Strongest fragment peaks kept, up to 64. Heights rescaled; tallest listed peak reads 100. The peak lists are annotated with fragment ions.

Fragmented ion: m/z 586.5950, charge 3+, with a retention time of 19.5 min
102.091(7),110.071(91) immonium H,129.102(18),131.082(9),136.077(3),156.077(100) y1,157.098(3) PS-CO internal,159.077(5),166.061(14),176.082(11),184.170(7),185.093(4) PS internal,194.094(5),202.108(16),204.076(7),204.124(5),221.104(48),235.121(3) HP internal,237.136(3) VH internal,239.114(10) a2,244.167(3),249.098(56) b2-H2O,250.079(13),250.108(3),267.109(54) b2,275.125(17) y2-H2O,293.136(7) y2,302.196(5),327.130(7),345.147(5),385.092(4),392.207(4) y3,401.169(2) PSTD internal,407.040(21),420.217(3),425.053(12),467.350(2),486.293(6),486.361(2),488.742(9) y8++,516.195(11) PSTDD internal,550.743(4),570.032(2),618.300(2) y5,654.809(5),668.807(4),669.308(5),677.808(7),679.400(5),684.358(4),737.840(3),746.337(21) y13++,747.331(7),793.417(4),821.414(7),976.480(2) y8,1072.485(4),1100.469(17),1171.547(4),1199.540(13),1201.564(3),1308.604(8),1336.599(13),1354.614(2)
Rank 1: EHPSTDDMRAPEVHH, probability 0.90
Chemical formula: C72H108N24O26S
Bonds covered: 6 of 14
Source protein: Uncharacterized protein LOC103524647 isoform X1 (LOC103524647, A0A1S3DUM4)
Protein's organism: Diaphorina citri

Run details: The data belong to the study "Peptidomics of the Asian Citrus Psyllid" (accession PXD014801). Sample from Diaphorina citri. The workflow contained no protease digestion step. For these measurements the instrument was Orbitrap Fusion Lumos.